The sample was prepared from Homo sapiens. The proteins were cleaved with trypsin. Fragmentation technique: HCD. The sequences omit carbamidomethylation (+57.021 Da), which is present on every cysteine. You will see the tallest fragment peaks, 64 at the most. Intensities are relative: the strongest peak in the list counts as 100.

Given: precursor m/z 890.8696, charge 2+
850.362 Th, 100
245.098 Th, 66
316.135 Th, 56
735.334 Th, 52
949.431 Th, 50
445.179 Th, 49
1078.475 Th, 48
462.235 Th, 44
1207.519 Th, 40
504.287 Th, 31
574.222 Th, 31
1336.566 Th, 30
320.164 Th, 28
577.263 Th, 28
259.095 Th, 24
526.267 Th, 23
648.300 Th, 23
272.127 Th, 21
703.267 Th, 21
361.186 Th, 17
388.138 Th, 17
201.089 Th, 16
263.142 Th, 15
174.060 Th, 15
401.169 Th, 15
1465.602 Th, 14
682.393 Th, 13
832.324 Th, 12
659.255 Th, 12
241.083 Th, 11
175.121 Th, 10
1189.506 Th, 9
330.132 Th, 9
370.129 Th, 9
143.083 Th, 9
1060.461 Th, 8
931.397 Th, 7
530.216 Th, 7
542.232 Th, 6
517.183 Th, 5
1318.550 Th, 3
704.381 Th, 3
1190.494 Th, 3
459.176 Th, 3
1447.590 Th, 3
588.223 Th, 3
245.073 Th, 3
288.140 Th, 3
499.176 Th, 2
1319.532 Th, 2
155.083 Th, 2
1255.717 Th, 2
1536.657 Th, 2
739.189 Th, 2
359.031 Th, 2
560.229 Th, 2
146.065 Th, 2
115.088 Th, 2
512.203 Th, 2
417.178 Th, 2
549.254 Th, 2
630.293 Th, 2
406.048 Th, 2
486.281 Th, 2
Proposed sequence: [+42.0106]-MAAEEEEVDSADTGER
How sure: 0.99
PTMs: acetylation on the N-terminus
Calculated mass: 1779.7105 Da
Mass error: +7.9 ppm
Backbone bonds with an ion: 14 of 15
Protein's organism: Homo sapiens
Stretches of unproven order: G14-E15
Assignments: int. AA-28 at 115.088, int. AA at 143.083, a1 at 146.065, b1 at 174.060, y1 at 175.121, int. AE at 201.089, int. EE-18 at 241.083, b2 at 245.098, int. EE at 259.095, int. AAE at 272.127, a3 at 288.140, b3 at 316.135, int. AEE at 330.132, y3 at 361.186, int. EEE-18 at 370.129, int. EEE at 388.138, int. AAEE at 401.169, b4 at 445.179, int. AEEE at 459.176, y4 at 462.235, int. EEEE at 517.183, b5 at 574.222, y5 at 577.263, y6-18 at 630.293, y6 at 648.300, b6 at 703.267, y7 at 735.334, y8 at 850.362, y9 at 949.431, y10-18 at 1060.461, y10 at 1078.475, y11-18 at 1189.506, y11-17 at 1190.494, y11 at 1207.519, y12-18 at 1318.550, y12-17 at 1319.532, y12 at 1336.566, y13-18 at 1447.590, y13 at 1465.602, y14 at 1536.657